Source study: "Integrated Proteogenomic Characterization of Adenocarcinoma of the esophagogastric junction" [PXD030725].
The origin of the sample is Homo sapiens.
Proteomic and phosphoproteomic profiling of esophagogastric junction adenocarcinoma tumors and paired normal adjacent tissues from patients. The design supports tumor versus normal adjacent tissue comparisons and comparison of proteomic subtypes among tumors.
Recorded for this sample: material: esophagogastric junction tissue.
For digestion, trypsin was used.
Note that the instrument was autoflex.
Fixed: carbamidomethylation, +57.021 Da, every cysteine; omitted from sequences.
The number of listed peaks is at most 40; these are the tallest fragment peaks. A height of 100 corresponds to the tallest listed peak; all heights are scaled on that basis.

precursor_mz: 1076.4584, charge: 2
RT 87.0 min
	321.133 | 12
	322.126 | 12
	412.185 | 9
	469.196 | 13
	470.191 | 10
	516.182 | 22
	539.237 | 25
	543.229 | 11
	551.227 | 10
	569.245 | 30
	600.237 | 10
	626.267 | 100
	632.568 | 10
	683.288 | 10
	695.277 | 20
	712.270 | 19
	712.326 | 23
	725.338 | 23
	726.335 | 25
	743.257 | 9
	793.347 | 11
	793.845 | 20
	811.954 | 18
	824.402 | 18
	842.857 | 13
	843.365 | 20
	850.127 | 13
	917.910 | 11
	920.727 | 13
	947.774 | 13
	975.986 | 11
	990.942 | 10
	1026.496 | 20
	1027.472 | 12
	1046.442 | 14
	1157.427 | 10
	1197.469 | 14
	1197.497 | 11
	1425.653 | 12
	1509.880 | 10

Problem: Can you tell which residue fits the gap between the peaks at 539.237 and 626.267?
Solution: The peaks are 87.030 apart, matching serine (S) with residue mass 87.032.

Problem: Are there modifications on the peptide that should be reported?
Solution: Yes, the peptide bears acetylation on the N-terminus.

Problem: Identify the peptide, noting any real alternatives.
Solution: (ac)-MFFTCGPNEAMVVSGFCR (99%)

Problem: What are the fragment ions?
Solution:
- 626.267: y5
- 569.245: b4
- 539.237: y4
- 712.326: y13(2+)
- 725.338: y6
- 843.365: y15(2+)+i
- 1026.496: y9
- 824.402: y7
- 1197.469: b10
- 842.857: y15(2+)
- 321.133: b2
- 551.227: b4-18
- 412.185: internal PNEA